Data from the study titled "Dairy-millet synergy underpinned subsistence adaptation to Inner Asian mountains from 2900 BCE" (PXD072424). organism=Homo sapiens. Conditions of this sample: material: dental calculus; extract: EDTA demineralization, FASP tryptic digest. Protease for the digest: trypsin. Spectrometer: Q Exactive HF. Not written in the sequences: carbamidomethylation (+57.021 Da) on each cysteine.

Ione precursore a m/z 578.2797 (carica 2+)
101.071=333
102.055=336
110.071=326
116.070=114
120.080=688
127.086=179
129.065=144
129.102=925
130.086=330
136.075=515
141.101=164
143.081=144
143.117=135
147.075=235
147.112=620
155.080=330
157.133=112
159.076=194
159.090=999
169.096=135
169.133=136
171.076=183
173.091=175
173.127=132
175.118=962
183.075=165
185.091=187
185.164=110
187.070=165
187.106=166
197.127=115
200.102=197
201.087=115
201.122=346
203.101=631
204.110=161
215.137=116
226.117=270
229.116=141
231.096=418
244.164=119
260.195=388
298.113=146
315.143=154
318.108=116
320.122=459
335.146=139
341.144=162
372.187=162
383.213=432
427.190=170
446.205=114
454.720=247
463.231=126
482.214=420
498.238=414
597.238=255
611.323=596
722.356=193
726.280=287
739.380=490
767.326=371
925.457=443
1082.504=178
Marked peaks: 175.118 y1, 383.213 y3, 498.238 y4, 611.323 y5, 739.380 y6, 925.457 y7, 463.231 y7 2+, 231.096 b2, 722.356 y6-NH3, 454.720 y7-NH3 2+, 482.214 b8-H2O 2+, 203.101 a2, 101.071 Imm-Q, 102.055 Imm-E, 110.071 Imm-H, 159.090 Imm-W
Best hit: TEWQLN[Deamidated]AHR
Reliability: 99%
Calculated mass: 1154.5469 Da
Bond coverage: 6 of 8
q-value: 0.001
Taxon: Homo sapiens
Order not shown by the fragments: T1-E2, A7-H8